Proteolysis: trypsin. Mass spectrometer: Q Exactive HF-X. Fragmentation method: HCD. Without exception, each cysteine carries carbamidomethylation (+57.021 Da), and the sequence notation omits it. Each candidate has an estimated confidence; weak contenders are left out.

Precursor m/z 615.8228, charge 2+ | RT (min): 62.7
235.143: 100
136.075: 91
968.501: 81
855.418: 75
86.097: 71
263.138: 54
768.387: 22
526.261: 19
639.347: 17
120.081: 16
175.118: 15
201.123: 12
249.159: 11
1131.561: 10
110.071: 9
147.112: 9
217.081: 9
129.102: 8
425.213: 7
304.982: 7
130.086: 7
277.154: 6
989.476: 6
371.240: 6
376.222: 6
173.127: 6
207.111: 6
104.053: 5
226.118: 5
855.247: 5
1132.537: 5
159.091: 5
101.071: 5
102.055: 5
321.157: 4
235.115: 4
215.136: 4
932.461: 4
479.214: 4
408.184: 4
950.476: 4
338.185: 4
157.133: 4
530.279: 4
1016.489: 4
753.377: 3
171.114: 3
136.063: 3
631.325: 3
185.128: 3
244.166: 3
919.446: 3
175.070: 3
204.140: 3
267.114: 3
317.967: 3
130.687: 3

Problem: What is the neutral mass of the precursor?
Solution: 1229.631 Da, calculated as (m/z − 1.00728) × 2.

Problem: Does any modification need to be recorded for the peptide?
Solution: Negative.

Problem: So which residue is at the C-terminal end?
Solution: Arginine, symbol R.

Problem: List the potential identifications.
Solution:
- VYITLDTSYR (90%)
- VYITDLTSYR (10%)

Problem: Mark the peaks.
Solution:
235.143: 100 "a2"
136.075: 91 "imm Y"
968.501: 81 "y8"
855.418: 75 "y7"
86.097: 71 "imm L/I"
263.138: 54 "b2"
768.387: 22 "unknown"
526.261: 19 "y4"
639.347: 17 "unknown"
120.081: 16 "unknown"
175.118: 15 "y1"
201.123: 12 "unknown"
249.159: 11 "int YI-28"
1131.561: 10 "y9"
110.071: 9 "unknown"
147.112: 9 "unknown"
217.081: 9 "int DT"
129.102: 8 "unknown"
425.213: 7 "y3"
304.982: 7 "unknown"
130.086: 7 "unknown"
277.154: 6 "int YI"
989.476: 6 "unknown"
371.240: 6 "unknown"
376.222: 6 "b3"
173.127: 6 "unknown"
207.111: 6 "unknown"
104.053: 5 "unknown"
226.118: 5 "unknown"
855.247: 5 "unknown"
1132.537: 5 "unknown"
159.091: 5 "unknown"
101.071: 5 "unknown"
102.055: 5 "unknown"
321.157: 4 "y2-17"
235.115: 4 "unknown"
215.136: 4 "unknown"
932.461: 4 "unknown"
479.214: 4 "unknown"
408.184: 4 "y3-17"
950.476: 4 "unknown"
338.185: 4 "y2"
157.133: 4 "unknown"
530.279: 4 "unknown"
1016.489: 4 "unknown"
753.377: 3 "unknown"
171.114: 3 "unknown"
136.063: 3 "unknown"
631.325: 3 "unknown"
185.128: 3 "unknown"
244.166: 3 "unknown"
919.446: 3 "unknown"
175.070: 3 "unknown"
204.140: 3 "unknown"
267.114: 3 "unknown"
317.967: 3 "unknown"
130.687: 3 "unknown"

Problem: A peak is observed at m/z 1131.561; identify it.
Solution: What appears at m/z 1131.561 is y9, namely the last 9 residues (YITLDTSYR), charge 1+.

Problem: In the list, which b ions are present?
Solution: b2 and b3.

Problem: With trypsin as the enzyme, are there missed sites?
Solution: Zero.